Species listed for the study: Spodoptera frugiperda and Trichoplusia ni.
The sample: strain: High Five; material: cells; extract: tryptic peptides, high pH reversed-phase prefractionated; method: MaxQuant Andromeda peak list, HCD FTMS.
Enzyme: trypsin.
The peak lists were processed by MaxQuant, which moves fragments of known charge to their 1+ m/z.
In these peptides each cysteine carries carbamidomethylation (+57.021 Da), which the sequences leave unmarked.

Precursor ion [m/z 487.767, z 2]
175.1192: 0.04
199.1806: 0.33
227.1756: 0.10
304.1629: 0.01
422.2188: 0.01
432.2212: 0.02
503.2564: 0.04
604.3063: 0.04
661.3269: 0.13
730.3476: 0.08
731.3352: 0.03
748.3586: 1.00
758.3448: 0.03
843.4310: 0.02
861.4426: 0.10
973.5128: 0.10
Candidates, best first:
- LLSGTAQER	99%
PTMs: none; Monoisotopic mass: 973.5193 Da; Backbone bonds with an ion: 8 of 8; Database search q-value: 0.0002; Neutral mass: 973.519 Da
Peak assignments: y1 175.1192; y2 304.1629; y3 432.2212; y4 503.2564; y5 604.3063; y6 661.3269; y7 748.3586; y8 861.4426; b2 227.1756; y7-H2O 730.3476; y7-NH3 731.3352; y8-H2O 843.4310; y8-H2O++ 422.2188; a2 199.1806